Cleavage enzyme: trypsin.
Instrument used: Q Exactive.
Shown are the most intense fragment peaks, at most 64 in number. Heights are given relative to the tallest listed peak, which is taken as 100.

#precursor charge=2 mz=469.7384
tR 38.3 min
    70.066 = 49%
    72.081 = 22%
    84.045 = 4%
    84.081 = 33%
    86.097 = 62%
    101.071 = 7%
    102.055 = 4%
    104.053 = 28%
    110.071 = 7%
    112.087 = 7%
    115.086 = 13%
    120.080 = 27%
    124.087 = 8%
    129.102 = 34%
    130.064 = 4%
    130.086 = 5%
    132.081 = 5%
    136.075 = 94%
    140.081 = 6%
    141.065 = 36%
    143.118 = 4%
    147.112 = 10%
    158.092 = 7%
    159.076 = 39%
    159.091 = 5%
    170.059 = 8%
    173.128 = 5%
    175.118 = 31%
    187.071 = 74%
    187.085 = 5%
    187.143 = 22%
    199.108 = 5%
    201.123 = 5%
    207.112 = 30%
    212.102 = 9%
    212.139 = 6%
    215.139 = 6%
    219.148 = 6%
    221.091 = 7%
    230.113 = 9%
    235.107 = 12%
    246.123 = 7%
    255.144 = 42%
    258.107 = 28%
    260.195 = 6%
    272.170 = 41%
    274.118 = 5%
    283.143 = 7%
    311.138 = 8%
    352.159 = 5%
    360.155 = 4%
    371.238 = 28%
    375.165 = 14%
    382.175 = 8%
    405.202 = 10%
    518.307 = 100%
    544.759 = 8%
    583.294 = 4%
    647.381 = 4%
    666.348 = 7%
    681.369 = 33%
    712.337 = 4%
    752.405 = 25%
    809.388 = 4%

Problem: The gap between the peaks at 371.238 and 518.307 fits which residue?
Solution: The observed gap, 147.069, agrees with the residue mass of phenylalanine (F), 147.068.

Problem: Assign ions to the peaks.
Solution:
70.066 imm. P
72.081 imm. V
112.087 imm. R-NH3
120.080 imm. F
136.075 imm. Y
158.092 y1-NH3
159.076 a2
175.118 y1
187.071 b2
207.112 internal AY-CO
230.113 a3
235.107 internal AY
255.144 y2-NH3
258.107 b3
272.170 y2
283.143 internal YF-CO
311.138 internal YF
371.238 y3
382.175 internal AYF
518.307 y4
681.369 y5
752.405 y6

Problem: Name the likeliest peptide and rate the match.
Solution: ADAYFVPR 99%

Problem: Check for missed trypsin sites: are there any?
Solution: None.